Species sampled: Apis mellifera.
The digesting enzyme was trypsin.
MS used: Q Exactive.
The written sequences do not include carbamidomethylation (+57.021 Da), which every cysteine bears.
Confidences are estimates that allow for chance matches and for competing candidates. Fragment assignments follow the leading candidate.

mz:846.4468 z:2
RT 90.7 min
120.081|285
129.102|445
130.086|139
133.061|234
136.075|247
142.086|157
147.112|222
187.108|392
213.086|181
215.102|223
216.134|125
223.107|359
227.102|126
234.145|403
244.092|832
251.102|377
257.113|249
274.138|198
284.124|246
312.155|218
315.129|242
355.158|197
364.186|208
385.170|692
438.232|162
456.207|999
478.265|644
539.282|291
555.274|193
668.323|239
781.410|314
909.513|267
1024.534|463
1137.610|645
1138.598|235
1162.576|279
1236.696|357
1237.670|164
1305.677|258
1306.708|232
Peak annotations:
456.21,b4
244.09,int DQ
385.17,b3
1137.61,y10
1024.53,y9
129.10,y1-18
234.15,y2
781.41,y7
539.28,y5
120.08,imm. F
909.51,y8
257.11,b2
315.13,int DQA
668.32,y6
147.11,y1
364.19,y3-17
555.27,b5
438.23,y4
142.09,b1
130.09,y1-17
216.13,y2-18
Top hit: [Acetyl]-VDQAVLDKLETGFSK
Conf.: 99%
Modified residues: acetylation on the N-terminus
Calculated monoisotopic mass: 1690.8778 Da
Precursor mass error: +0.8 ppm
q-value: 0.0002
Neutral mass: 1690.879 Da
Stretches of unproven order: G12-F13